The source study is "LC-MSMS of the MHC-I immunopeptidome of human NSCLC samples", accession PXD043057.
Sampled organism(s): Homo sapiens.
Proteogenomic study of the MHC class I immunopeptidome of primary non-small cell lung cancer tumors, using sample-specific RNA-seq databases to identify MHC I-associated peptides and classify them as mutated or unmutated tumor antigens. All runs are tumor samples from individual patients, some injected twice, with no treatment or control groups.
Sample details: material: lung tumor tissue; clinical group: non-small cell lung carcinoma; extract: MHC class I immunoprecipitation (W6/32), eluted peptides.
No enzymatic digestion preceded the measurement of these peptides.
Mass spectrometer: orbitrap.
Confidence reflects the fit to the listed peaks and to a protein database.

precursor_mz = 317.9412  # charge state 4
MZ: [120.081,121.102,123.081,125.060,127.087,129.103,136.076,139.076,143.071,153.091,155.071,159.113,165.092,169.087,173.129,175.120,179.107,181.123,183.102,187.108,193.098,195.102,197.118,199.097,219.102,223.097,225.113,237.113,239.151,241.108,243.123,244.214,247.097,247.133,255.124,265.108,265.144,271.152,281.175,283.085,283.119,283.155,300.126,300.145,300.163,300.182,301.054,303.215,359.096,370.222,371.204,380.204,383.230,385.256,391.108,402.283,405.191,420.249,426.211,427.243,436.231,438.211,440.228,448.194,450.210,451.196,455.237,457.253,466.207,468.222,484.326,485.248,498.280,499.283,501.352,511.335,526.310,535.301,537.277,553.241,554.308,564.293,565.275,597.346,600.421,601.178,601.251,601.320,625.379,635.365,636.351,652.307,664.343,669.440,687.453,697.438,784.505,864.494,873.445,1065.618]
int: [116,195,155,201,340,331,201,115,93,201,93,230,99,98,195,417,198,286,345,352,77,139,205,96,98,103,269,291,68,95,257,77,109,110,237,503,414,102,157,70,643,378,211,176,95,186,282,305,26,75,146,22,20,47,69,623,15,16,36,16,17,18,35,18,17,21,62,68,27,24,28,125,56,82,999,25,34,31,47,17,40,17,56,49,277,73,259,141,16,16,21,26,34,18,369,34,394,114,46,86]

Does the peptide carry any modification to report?
No.

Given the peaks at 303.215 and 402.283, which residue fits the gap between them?
The distance between the peaks is 99.068, which fits the residue mass of valine (V), 99.068.

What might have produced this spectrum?
DVRNPSVVVKR [very strong, 99%]

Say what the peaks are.
175.12 (y1+), 187.11 (a2+), 303.22 (y2+), 370.22 (VRN internal), 371.20 (b3+), 383.23 (PSVV internal), 385.26 (y3-NH3+), 402.28 (y3+), 455.24 (RNPS internal), 457.25 (a4+), 468.22 (b4-NH3+), 484.33 (y4-NH3+), 485.25 (b4+), 501.35 (y4+), 564.29 (b5-H2O+), 565.28 (b5-NH3+), 600.42 (y5+), 652.31 (b6-NH3+), 669.44 (y6-H2O+), 687.45 (y6+), 784.51 (y7+)

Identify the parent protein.
Collagen alpha-3(VI) chain (COL6A3, P12111), residues 1147 to 1157.